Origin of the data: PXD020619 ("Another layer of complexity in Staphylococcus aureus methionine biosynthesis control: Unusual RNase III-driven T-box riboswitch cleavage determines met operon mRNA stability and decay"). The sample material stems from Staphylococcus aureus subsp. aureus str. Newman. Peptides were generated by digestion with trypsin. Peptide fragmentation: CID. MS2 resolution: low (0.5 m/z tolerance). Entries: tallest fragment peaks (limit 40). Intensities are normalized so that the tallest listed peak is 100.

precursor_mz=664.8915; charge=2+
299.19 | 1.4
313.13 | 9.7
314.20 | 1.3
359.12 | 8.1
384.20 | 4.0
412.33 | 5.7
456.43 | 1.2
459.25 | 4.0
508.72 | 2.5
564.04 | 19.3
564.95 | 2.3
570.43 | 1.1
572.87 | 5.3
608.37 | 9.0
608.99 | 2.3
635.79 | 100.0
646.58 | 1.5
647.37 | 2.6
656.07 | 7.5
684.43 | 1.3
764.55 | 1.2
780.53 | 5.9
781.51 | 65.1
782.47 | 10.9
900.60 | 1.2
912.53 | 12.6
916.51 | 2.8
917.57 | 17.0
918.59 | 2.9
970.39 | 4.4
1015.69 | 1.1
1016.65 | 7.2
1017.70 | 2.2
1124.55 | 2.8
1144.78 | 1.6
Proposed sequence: IAQVK[Label:13C(6)15N(2)]PNNTGIR[Label:13C(6)15N(4)]
How sure: near certain, 99%
Mods: a heavy SILAC label on K5 and a heavy SILAC label on R12 | Molecular formula: C44[13C]12H99N13[15N]6O17 | Monoisotopic mass: 1327.7691 Da | Mass error: -0.5 ppm | Matched intensity: 51% | Neutral mass: 1327.768 Da
Marked peaks:
299.19 | 1.4 [?]
313.13 | 9.7 [b(3)]
314.20 | 1.3 [?]
359.12 | 8.1 [?]
384.20 | 4.0 [a(4)]
412.33 | 5.7 [b(4)]
456.43 | 1.2 [?]
459.25 | 4.0 [y(8)(2+)]
508.72 | 2.5 [y(9)(2+)]
564.04 | 19.3 [y(10)-H2O(2+) or b(11)-H2O(2+)]
564.95 | 2.3 [?]
570.43 | 1.1 [y(5)]
572.87 | 5.3 [?]
608.37 | 9.0 [y(11)(2+)]
608.99 | 2.3 [?]
635.79 | 100.0 [?]
646.58 | 1.5 [?]
647.37 | 2.6 [?]
656.07 | 7.5 [p-H2O(2+)]
684.43 | 1.3 [?]
764.55 | 1.2 [?]
780.53 | 5.9 [?]
781.51 | 65.1 [y(7)]
782.47 | 10.9 [y(7)+i]
900.60 | 1.2 [?]
912.53 | 12.6 [?]
916.51 | 2.8 [?]
917.57 | 17.0 [y(8)]
918.59 | 2.9 [y(8)+i]
970.39 | 4.4 [?]
1015.69 | 1.1 [?]
1016.65 | 7.2 [y(9)]
1017.70 | 2.2 [y(9)+i]
1124.55 | 2.8 [?]
1144.78 | 1.6 [?]